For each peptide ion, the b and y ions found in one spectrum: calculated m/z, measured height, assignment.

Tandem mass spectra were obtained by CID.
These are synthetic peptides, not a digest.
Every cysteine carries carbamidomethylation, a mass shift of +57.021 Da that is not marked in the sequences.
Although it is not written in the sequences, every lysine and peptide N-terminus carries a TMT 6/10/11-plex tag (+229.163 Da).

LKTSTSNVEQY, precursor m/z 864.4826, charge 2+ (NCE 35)
310.140 1 y2+
343.254 2 b1+
495.323 3 b5++
538.839 5 b6++
595.861 39 b7++
645.395 42 b8++
700.512 7 b2+
709.916 100 b9++
739.326 1 y6+
801.560 3 b3+
888.592 2 b4+
989.640 2 b5+
1076.672 2 b6+
1190.714 4 b7+
1289.783 6 b8+
1418.826 4 b9+

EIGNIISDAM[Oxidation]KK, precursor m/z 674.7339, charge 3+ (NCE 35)
359.213 19 b1+
367.270 6 y2++
376.276 12 y1+
440.788 3 y3++
472.297 10 b2+
476.307 100 y4++
529.318 7 b3+
533.820 3 y5++
577.336 9 y6++
633.878 7 y7++
643.361 19 b4+
690.420 3 y8++
733.534 7 y2+
747.442 3 y9++
756.445 22 b5+
775.952 16 y10++
823.963 10 b11++
832.495 25 y11++
869.529 12 b6+
880.569 1 y3+
951.606 1 y4+
956.561 4 b7+
1071.588 69 b8+
1142.625 3 b9+
1153.665 3 y6+

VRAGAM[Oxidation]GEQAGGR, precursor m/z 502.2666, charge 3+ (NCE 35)
475.211 100 y10++
485.340 50 b2+
488.258 100 y5+
573.300 25 b9++
665.840 50 b12++
674.322 50 y7+

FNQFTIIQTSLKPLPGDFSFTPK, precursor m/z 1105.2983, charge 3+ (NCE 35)
376.276 5 y1+
377.239 3 b1+
473.328 24 y2+
491.282 3 b2+
574.376 4 y3+
612.827 3 y9++
619.340 5 b3+
721.445 2 y4+
766.409 4 b4+
808.477 3 y5+
867.456 6 b5+
896.524 8 y12++
940.556 100 b12++
953.066 6 y13++
955.545 16 y6+
980.540 14 b6+
989.082 6 b13++
996.582 6 y14++
1045.624 40 b14++
1047.106 11 y15++
1070.572 2 y7+
1093.624 8 b7+
1111.135 2 y16++
1127.593 3 y8+
1167.677 5 y17++
1180.175 24 b17++
1221.683 7 b8+
1224.646 27 y9+
1253.709 2 b18++
1274.743 5 y19++
1297.225 2 b19++
1322.731 3 b9+
1337.730 2 y10+
1348.277 4 y20++
1370.759 3 b20++
1409.763 2 b10+
1412.307 6 y21++
1421.283 9 b21++
1434.783 35 y11+
1469.810 5 b22++
1522.847 3 b11+
1792.041 2 y12+
1880.105 3 b12+

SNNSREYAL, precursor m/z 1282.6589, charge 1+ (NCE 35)
431.245 10 b2+
495.245 1 y4+
545.288 16 b3+
632.320 21 b4+
651.346 14 y5+
738.378 33 y6+
788.421 47 b5+
852.421 25 y7+
917.464 61 b6+
966.464 24 y8+
1080.527 36 b7+
1151.564 100 b8+

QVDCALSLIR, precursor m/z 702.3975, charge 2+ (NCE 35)
288.203 1 y2+
358.229 26 b1+
401.287 3 y3+
457.297 12 b2+
474.253 3 y8++
488.319 7 y4+
572.324 88 b3+
601.403 5 y5+
672.440 9 y6+
732.355 9 b4+
803.392 23 b5+
832.471 100 y7+
916.476 19 b6+
947.498 23 y8+
1003.508 14 b7+
1046.566 31 y9+
1116.592 11 b8+
1229.676 20 b9+

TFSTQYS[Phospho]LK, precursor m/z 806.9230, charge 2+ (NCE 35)
331.218 11 b1+
376.276 37 y1+
474.244 1 y5++
478.286 15 b2+
489.360 100 y2+
524.768 1 y6++
565.318 10 b3+
641.818 3 y8++
656.358 12 y3+
666.366 6 b4+
794.425 16 b5+
819.422 3 y4+
947.480 1 y5+
957.488 20 b6+
1048.528 5 y6+
1124.486 2 b7+
1135.560 7 y7+
1237.570 4 b8+
1282.628 6 y8+

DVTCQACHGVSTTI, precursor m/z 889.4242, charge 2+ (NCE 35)
345.197 11 b1+
444.266 7 b2+
545.313 7 b3+
577.319 2 y6+
601.268 22 b8++
629.779 64 b9++
679.313 100 b10++
705.344 7 b4+
714.378 29 y7+
717.329 2 y13++
722.829 26 b11++
773.353 11 b12++
823.877 12 b13++
833.402 21 b5+
874.409 7 y8+
904.440 20 b6+
945.446 4 y9+
1064.470 34 b7+
1073.504 2 y10+
1201.529 21 b8+
1233.535 3 y11+
1258.551 3 b9+
1334.583 4 y12+
1357.619 3 b10+
1433.651 4 y13+

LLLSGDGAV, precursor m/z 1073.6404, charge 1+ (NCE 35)
343.254 14 b1+
361.172 2 y4+
456.338 28 b2+
505.225 1 y6+
569.422 27 b3+
618.309 1 y7+
656.454 20 b4+
713.476 10 b5+
731.393 18 y8+
828.503 100 b6+
885.524 17 b7+
956.561 62 b8+

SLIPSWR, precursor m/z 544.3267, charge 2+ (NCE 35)
175.119 14 y1+
317.202 17 b1+
361.198 4 y2+
386.229 1 y6++
430.286 100 b2+
448.230 3 y3+
640.423 3 b4+
658.367 17 y5+
727.455 30 b5+
771.451 15 y6+
913.534 11 b6+

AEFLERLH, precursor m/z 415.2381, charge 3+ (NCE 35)
156.077 18 y1+
213.135 5 y3++
269.161 8 y2+
277.656 74 y4++
301.207 3 b1+
334.198 15 y5++
407.732 21 y6++
425.262 8 y3+
430.250 29 b2+
472.253 1 y7++
488.277 51 b6++
544.819 100 b7++
554.305 66 y4+
577.318 44 b3+
667.389 6 y5+
690.402 5 b4+
819.445 2 b5+

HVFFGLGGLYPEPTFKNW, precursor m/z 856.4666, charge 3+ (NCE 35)
367.229 2 b1+
380.721 1 b4++
409.232 9 b5++
465.774 8 b6++
466.298 6 b2+
494.284 11 b7++
511.287 21 y6++
522.795 74 b8++
579.337 81 b9++
613.366 6 b3+
624.335 100 y8++
660.869 85 b10++
676.398 6 y3+
705.866 50 y9++
709.395 3 b11++
760.434 8 b4+
762.408 4 y10++
773.916 25 b12++
790.919 7 y11++
817.456 8 b5+
819.430 6 y12++
822.443 1 b13++
823.466 7 y4+
904.483 1 y14++
924.514 2 y5+
930.540 8 b6+
946.501 2 b15++
987.561 3 b7+
1021.567 29 y6+
1044.583 13 b8+
1125.130 5 b16++
1150.609 3 y7+
1157.667 24 b9+
1247.662 83 y8+
1320.730 35 b10+
1410.725 7 y9+
1546.826 3 b12+

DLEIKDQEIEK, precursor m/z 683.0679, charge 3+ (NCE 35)
345.197 7 b1+
376.276 8 y1+
458.281 2 b2+
505.318 7 y2+
529.337 7 b5++
586.850 6 b6++
587.324 100 b3+
618.402 13 y3+
650.879 9 b7++
674.398 4 y7++
700.408 4 b4+
715.401 19 b8++
730.940 15 y8++
747.445 4 y4+
771.943 7 b9++
795.461 4 y9++
836.464 13 b10++
852.003 11 y10++
875.504 24 y5+
990.531 5 y6+
1172.693 2 b6+